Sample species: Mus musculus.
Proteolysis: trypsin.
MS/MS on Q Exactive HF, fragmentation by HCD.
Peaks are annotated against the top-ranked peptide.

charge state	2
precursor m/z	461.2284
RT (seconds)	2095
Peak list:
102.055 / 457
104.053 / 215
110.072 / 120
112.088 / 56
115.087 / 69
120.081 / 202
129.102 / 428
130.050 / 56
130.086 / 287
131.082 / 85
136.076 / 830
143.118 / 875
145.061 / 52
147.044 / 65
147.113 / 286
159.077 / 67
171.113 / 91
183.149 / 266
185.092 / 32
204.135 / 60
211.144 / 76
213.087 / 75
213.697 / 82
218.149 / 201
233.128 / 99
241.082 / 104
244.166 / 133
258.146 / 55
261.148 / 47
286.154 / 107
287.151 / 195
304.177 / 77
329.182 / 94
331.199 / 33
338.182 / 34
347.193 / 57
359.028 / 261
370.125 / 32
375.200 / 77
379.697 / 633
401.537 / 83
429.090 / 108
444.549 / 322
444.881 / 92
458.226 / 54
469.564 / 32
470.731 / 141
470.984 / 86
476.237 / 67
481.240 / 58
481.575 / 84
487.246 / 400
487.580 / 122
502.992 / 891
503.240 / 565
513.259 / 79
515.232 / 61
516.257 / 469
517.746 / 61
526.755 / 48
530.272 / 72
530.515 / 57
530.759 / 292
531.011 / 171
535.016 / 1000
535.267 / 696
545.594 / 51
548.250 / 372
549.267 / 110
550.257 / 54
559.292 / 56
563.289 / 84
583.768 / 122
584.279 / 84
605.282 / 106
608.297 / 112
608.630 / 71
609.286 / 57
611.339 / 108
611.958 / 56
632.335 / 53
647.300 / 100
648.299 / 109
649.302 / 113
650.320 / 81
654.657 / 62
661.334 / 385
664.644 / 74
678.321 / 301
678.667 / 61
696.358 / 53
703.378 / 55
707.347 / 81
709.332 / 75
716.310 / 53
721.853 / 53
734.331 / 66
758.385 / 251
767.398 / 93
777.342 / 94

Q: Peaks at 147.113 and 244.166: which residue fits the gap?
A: Peak-to-peak difference 97.053; matches proline (P), residue mass 97.053.

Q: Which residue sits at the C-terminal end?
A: K, lysine.

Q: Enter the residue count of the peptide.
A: It contains 8 residues.

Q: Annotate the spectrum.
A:
| m/z | ion |
|---|---|
| 147.113 | y1 +K |
| 244.166 | y2 +P |
| 331.199 | y3 +S |
| 548.250 | y5 +CN |
| 661.334 | y6 +I |
| 758.385 | y7 +P |
| 379.697 | y7^2 |
| 129.102 | y1-18 |
| 130.086 | y1-17 |
| 233.128 | a2 |
| 136.076 | imm(Y) |

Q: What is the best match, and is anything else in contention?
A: YPICNSPK
Estimated probability: 99%
Likely co-fragmented peptide: FRPDMEEEEAK/3 at m/z 460.88, with y2 218.149, b2 304.177, y3 347.193, y4 476.237, b4 516.257, y5 605.282, b5 647.300